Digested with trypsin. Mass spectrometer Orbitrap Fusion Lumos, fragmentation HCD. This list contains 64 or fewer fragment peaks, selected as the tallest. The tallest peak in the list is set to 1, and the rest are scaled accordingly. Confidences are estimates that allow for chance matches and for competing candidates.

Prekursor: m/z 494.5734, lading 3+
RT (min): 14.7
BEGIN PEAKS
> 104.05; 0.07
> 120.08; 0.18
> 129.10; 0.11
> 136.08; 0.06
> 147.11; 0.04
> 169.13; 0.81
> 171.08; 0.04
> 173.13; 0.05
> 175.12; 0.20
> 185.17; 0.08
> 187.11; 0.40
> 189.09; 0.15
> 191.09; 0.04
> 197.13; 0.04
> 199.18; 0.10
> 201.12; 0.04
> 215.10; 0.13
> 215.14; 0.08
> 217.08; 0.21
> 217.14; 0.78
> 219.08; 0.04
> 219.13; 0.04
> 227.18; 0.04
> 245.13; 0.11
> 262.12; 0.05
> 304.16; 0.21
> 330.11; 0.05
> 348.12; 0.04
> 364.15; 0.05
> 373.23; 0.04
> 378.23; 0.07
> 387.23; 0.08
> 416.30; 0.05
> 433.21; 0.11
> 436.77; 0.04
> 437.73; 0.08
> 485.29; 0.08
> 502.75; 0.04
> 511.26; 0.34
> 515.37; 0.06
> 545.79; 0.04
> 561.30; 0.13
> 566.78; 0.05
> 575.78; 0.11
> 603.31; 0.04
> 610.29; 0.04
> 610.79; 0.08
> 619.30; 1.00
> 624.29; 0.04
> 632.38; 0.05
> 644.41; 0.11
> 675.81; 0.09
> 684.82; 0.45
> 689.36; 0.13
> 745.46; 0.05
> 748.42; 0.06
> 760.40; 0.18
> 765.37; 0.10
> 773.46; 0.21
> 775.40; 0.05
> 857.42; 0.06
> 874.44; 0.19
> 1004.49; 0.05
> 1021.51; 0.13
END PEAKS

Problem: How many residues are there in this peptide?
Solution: A total of 12 residues.

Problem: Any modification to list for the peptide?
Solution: No, none.

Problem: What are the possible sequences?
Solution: IMSEFNAQKEER, 0.99

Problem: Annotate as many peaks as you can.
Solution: imm. M (104.05); imm. F (120.08); y1 (175.12); SE-CO internal (189.09); MS-CO internal (191.09); SE internal (217.08); a2 (217.14); MS internal (219.08); b2 (245.13); FN internal (262.12); y2 (304.16); MSE-H2O internal (330.11); MSE internal (348.12); SEF internal (364.15); y3 (433.21); y7++ (437.73); y8-NH3++ (502.75); y8++ (511.26); y4 (561.30); y9-H2O++ (566.78); y9++ (575.78); y10-H2O++ (610.29); y10-NH3++ (610.79); y10++ (619.30); y11-H2O++ (675.81); y11++ (684.82); y5 (689.36); y6 (760.40); y7-NH3 (857.42); y7 (874.44); y8-NH3 (1004.49); y8 (1021.51)

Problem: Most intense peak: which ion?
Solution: m/z 619.30 is assigned as y10++, that is, the last 10 residues (SEFNAQKEER), charge 2+.